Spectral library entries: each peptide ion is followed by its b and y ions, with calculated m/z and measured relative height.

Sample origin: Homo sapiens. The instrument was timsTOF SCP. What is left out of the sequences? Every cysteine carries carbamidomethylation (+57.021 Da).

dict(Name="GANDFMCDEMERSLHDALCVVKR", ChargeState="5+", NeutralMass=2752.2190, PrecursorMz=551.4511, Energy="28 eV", peak_mz=[303.214, 402.282, 501.351, 661.381, 774.465, 845.503, 960.530, 979.483, 1059.498], I=[755, 773, 604, 170, 189, 1000, 943, 1000, 377], ann=["y2", "y3", "y4", "y5", "y6", "y7", "y8", "y16^2+", "y17^2+"])

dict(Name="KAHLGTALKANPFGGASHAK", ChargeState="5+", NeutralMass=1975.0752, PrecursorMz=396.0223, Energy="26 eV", peak_mz=[337.198, 442.241, 450.282, 493.246, 507.304, 513.278, 553.327, 570.299, 601.854, 608.352, 627.321, 679.389, 703.899, 774.389, 871.442], I=[684, 710, 697, 631, 895, 303, 605, 1000, 869, 658, 368, 881, 513, 382, 579], ann=["b3", "y4", "b4", "y10^2+", "b5", "y5", "b11^2+", "y6", "b12^2+", "b6", "y7", "b7", "b14^2+", "y8", "y9"])

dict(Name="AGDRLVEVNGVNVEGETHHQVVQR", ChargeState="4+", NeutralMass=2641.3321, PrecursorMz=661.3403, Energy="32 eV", peak_mz=[303.178, 383.720, 400.194, 402.246, 452.249, 501.314, 502.773, 506.265, 595.805, 612.346, 629.373, 660.326, 662.354, 709.860, 741.389, 766.432, 766.882, 816.416, 840.457, 844.927, 903.491, 951.482, 954.500, 1004.538, 1011.522], I=[479, 450, 71, 300, 714, 750, 414, 436, 786, 600, 457, 1000, 671, 657, 550, 386, 64, 450, 322, 307, 150, 393, 221, 329, 229], ann=["y2", "y6^2+", "b4", "y3", "y7^2+", "y4", "y8^2+", "b10^2+", "y10^2+", "b6", "y5", "y11^2+", "b13^2+", "y12^2+", "b7", "y6", "y13^2+", "y14^2+", "b8", "y15^2+", "y7", "y17^2+", "b9", "y8", "b10"])

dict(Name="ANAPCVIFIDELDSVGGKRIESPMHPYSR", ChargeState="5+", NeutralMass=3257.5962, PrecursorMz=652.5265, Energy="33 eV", peak_mz=[213.111, 257.124, 262.151, 522.267, 613.276, 726.360, 807.912, 857.446, 887.419, 900.962, 958.476, 1186.599], I=[569, 477, 349, 385, 1000, 486, 918, 578, 174, 468, 275, 92], ann=["y3^2+", "b3", "y2", "y4", "b6", "b7", "y14^2+", "y15^2+", "y7", "y16^2+", "y17^2+", "b22^2+"])

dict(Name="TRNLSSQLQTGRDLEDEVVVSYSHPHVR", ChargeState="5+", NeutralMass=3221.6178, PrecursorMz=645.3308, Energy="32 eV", peak_mz=[258.156, 274.187, 286.661, 323.183, 330.177, 366.699, 372.199, 394.206, 411.246, 448.230, 450.749, 485.283, 491.746, 508.299, 514.778, 541.281, 565.302, 572.315, 590.815, 640.349, 645.358, 659.347, 729.376, 732.390, 762.384, 787.406, 850.440, 883.447, 895.453, 900.490, 907.953, 972.474, 982.485, 1022.009, 1081.554, 1164.593, 1282.646], I=[689, 441, 310, 586, 386, 586, 400, 821, 241, 710, 469, 207, 524, 1000, 386, 393, 814, 310, 745, 290, 462, 352, 510, 76, 241, 214, 297, 352, 421, 579, 255, 145, 338, 297, 69, 193, 152], ann=["b2", "y2", "b5^2+", "y5^2+", "b6^2+", "y6^2+", "b3", "b7^2+", "y3", "y7^2+", "b8^2+", "b4", "y8^2+", "y4", "b9^2+", "y9^2+", "b10^2+", "b5", "y10^2+", "y11^2+", "y5", "b6", "b13^2+", "y6", "y13^2+", "b7", "b15^2+", "y15^2+", "y7", "b8", "b16^2+", "b17^2+", "y8", "b18^2+", "y9", "b21^2+", "y22^2+"])

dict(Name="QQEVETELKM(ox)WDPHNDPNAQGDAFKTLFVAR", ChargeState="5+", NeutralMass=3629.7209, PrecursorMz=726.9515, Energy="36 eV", peak_mz=[257.124, 345.224, 386.167, 417.763, 485.235, 491.298, 492.293, 543.277, 584.330, 605.377, 614.278, 706.425, 712.388, 769.410, 817.936, 834.520, 844.368, 875.450, 932.471, 981.588, 1049.527, 1052.625, 1224.674], I=[669, 263, 415, 1000, 415, 712, 458, 356, 746, 763, 178, 491, 432, 763, 381, 288, 365, 576, 652, 415, 85, 220, 305], ann=["b2", "y3", "b3", "y7^2+", "b4", "y8^2+", "y4", "b9^2+", "y10^2+", "y5", "b5", "y6", "y13^2+", "y14^2+", "y15^2+", "y7", "b7", "y16^2+", "y17^2+", "y8", "y19^2+", "y9", "y11"])

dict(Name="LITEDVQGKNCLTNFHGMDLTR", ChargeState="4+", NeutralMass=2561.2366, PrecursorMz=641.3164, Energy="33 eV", peak_mz=[328.223, 389.251, 415.203, 488.737, 504.278, 635.318, 652.824, 692.340, 732.840, 789.861, 829.398, 882.419, 976.467, 1090.510, 1258.610], I=[595, 964, 107, 952, 869, 702, 810, 1000, 762, 512, 548, 310, 262, 345, 631], ann=["b3", "y3", "y7^2+", "y8^2+", "y4", "y5", "y11^2+", "y6", "y12^2+", "y13^2+", "y7", "y15^2+", "y8", "y9", "b11"])